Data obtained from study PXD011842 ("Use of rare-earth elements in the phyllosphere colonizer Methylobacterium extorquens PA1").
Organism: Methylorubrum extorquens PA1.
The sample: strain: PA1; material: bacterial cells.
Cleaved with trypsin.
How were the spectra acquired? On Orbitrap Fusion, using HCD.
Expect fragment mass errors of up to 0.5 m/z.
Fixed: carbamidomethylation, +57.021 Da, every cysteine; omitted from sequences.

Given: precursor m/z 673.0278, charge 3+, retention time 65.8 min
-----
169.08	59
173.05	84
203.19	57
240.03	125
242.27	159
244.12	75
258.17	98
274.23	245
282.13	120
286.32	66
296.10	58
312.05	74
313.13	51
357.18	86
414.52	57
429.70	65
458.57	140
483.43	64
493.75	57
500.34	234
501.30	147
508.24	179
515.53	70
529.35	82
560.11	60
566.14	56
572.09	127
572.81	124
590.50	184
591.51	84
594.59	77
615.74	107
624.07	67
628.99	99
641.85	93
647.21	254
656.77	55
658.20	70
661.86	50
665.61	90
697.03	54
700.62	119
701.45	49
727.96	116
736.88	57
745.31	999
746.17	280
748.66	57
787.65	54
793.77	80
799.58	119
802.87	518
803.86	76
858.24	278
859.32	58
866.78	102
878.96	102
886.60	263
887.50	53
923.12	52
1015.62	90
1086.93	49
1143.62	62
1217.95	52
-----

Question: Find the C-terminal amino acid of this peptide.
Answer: Arginine, i.e. R.

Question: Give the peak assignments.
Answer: 745.31: y14++, 802.87: y15++, 647.21: y12++, 274.23: y2, 500.34: y4, 590.50: y11++, 799.58: y7, 700.62: y6, 866.78: y16++, 258.17: a3, 173.05: b2, 529.35: b5, 286.32: b3, 923.12: y17++, 701.45: y6 isotope

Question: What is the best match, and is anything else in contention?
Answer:
1. GDIQDPVLGSHVVTVPEVR - 99%

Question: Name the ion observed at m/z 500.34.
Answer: m/z 500.34 is y4: the last 4 residues (PEVR), charge 1+.